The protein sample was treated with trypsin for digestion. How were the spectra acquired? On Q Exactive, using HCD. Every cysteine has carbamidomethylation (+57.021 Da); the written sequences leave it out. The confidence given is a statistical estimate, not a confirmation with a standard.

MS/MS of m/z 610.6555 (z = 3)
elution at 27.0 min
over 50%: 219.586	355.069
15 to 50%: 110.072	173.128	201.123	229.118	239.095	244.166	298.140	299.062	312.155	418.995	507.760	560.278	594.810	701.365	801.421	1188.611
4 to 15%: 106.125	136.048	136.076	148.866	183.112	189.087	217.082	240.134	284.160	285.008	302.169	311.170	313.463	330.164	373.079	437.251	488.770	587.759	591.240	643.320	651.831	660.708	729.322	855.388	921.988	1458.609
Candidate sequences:
#1 IDTVVNPDYNGNRKPK 90%
Mods: none | Formula: C79H128N24O26 | Precursor error: +0.8 ppm | Explained intensity: 35% | Cleavages seen: 7 of 15 | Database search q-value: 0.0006 | Measured neutral mass: 1828.945 Da | Stretches of unproven order: I1-D2, P7-D8, Y9-K14, P15-K16
Assigned peaks: imm Y (136.076), a2 (201.123), b2 (229.118), y2 (244.166), a3 (302.169), VNP internal (311.170), b3-H2O (312.155), b3 (330.164), y8++ (488.770), y10++ (594.810), y11-NH3++ (643.320), y11++ (651.831), y12++ (701.365), y14++ (801.421), y10 (1188.611)